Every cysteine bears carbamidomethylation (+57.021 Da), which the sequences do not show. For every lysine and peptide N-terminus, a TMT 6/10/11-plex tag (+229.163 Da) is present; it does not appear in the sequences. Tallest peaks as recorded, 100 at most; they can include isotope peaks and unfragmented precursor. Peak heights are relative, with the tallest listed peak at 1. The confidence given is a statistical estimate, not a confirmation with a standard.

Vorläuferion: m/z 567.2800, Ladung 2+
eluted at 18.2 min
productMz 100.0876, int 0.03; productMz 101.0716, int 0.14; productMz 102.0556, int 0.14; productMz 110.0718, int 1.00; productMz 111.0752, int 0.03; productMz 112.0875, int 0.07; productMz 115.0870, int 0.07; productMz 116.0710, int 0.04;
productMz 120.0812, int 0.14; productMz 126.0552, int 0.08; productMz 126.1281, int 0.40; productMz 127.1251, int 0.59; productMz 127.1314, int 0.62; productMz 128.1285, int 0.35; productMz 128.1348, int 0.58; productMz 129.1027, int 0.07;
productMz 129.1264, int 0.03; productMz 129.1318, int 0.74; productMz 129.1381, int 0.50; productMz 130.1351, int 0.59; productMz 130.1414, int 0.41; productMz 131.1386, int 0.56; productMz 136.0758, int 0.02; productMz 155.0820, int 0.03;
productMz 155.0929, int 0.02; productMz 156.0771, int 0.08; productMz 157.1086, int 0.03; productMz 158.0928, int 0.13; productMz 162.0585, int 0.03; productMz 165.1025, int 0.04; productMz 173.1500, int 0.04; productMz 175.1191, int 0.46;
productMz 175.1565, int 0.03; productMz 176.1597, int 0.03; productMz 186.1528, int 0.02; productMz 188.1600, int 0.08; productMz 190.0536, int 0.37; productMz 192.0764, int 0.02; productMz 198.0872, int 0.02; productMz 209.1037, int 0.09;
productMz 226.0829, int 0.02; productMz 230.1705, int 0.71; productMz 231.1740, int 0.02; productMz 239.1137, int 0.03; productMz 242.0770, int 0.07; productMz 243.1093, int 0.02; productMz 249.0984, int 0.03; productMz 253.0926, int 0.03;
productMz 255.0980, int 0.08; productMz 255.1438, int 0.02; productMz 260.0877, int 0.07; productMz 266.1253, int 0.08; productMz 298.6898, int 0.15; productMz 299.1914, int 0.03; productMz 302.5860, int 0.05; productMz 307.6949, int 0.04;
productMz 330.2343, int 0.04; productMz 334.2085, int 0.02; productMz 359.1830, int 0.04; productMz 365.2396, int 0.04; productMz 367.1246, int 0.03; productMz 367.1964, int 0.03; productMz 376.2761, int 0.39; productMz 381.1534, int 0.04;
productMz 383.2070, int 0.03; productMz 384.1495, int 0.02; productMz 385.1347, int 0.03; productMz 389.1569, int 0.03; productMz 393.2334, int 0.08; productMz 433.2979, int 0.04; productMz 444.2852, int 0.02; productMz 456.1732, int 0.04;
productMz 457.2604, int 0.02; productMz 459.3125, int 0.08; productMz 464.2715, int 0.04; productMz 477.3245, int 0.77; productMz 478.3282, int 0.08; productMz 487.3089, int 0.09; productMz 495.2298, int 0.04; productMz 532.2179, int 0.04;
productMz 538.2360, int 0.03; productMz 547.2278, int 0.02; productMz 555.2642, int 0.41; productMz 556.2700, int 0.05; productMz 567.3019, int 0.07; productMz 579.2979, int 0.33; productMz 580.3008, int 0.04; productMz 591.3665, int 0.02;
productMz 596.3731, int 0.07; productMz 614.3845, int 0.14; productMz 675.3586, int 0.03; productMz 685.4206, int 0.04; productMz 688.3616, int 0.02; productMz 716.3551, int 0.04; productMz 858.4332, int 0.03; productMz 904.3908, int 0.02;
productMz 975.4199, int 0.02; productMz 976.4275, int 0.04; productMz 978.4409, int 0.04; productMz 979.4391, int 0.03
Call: YADHQDR, 99%
Chemical formula: C45[13C]4H73N14[15N]O16
Calculated mass: 1132.5464 Da
Precursor mass error: -0.9 ppm
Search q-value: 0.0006
Residues the ladder does not order: Q5-D6
Annotated peaks: 110.0718 [immonium H]; 129.1318 [tag reporter]; 230.1705 [whole tag]; 127.1314 [tag reporter]; 127.1251 [tag reporter]; 130.1351 [tag reporter]; 128.1348 [tag reporter]; 131.1386 [tag reporter]; 129.1381 [tag reporter]; 175.1191 [y1+]; 130.1414 [tag reporter]; 555.2642 [y4+]; 126.1281 [tag reporter]; 128.1285 [tag reporter]; 579.2979 [b3+]; 101.0716 [immonium Q]; 158.0928 [y1-NH3+]; 393.2334 [b1+]; 112.0875 [immonium R-NH3]; 556.2700 [y4+ M+1]; 381.1534 [int. DHQ]; 580.3008 [b3+ M+1]; 464.2715 [b2+]; 716.3551 [b4+]; 365.2396 [a1+]; 129.1264 [tag reporter]; 111.0752 [immonium H M+1]; 538.2360 [y4-NH3+]; 157.1086 [y1-H2O+]; 688.3616 [a4+]; 231.1740 [whole tag M+1]; 136.0758 [immonium Y]

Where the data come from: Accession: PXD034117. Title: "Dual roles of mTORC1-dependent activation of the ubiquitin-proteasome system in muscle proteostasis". Species: Mus musculus. The sample: material: skeletal muscle. Cleaved with trypsin. Spectra were acquired on Q Exactive HF.